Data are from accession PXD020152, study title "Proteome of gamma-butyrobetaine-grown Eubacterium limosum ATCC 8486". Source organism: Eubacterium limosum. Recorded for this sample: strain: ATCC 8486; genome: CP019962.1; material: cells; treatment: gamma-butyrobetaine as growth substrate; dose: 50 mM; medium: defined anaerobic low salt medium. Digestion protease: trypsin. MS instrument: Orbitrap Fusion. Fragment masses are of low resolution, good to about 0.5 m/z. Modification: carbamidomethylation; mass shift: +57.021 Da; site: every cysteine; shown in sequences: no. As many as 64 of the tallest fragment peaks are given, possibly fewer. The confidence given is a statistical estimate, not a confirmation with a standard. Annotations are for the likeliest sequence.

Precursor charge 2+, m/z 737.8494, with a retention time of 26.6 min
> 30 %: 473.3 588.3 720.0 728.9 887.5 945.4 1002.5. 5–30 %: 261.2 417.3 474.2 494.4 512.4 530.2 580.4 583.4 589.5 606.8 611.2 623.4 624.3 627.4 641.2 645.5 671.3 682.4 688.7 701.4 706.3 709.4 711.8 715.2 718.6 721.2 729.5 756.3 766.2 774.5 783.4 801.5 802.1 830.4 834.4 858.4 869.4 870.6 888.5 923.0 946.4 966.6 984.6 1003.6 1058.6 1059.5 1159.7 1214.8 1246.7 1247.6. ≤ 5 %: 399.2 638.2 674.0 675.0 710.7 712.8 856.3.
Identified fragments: 473.3 [y4] | 728.9 [prec-H2O++] | 1002.5 [b9] | 588.3 [y5] | 945.4 [y8] | 887.5 [b8] | 1003.6 [b9 13C] | 474.2 [y4 13C] | 1246.7 [y11] | 946.4 [y8 13C] | 869.4 [b8-H2O] | 701.4 [y6] | 530.2 [b5] | 261.2 [y2] | 1058.6 [y9] | 589.5 [y5 13C] | 774.5 [b7] | 645.5 [b6] | 756.3 [b7-H2O] | 888.5 [b8 13C] | 1159.7 [y10] | 830.4 [y7] | 1059.5 [y9 13C] | 627.4 [b6-H2O] | 984.6 [b9-H2O] | 417.3 [b4] | 870.6 [b8-H2O 13C] | 1247.6 [y11 13C] | 512.4 [b5-H2O] | 580.4 [y10++] | 399.2 [b4-H2O]
Assignment: IDSTLDEIDPDNK
Chance of being right: 0.99
Mods: none
Formula: C61H99N15O27
Bonds covered: 9 of 12
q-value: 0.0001
Neutral mass: 1473.684 Da